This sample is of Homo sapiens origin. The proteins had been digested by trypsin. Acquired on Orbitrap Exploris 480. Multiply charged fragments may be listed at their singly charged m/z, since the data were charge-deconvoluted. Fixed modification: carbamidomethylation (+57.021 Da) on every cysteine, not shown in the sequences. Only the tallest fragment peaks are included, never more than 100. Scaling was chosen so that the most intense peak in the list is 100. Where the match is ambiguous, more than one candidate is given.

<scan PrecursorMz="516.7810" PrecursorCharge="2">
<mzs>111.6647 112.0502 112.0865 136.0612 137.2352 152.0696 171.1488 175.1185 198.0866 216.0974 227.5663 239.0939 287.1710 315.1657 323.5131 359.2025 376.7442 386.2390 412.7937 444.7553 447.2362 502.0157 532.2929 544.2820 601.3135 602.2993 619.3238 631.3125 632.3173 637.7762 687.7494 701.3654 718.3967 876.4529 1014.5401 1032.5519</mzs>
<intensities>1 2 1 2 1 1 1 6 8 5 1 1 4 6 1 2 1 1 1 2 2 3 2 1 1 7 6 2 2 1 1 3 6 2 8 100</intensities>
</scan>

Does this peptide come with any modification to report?
The answer is no.

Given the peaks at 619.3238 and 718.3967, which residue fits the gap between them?
gap=99.0729; residue=valine (V); residue mass=99.0684

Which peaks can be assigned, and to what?
175.1185  y(1) +R
532.2929  y(5)
619.3238  y(6) +S
718.3967  y(7) +V
444.7553  y(9)(2+) +AV
216.0974  b(3) +GSA
315.1657  b(4) +V
601.3135  y(6)-18
602.2993  y(6)-17
701.3654  y(7)-17
198.0866  b(3)-18
287.1710  a(4)
1032.5519  precursor
112.0865  imm. R-17

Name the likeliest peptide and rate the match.
GSAVVSGGSRR
Posterior probability: 99%

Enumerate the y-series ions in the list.
y1, y5, y6, y7 and y9.

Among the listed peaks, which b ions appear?
b3 and b4.

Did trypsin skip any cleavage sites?
1 found, after R10.

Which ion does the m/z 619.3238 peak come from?
Peak m/z 619.3238 -> y(6): the last 6 residues (SGGSRR), charge 1+.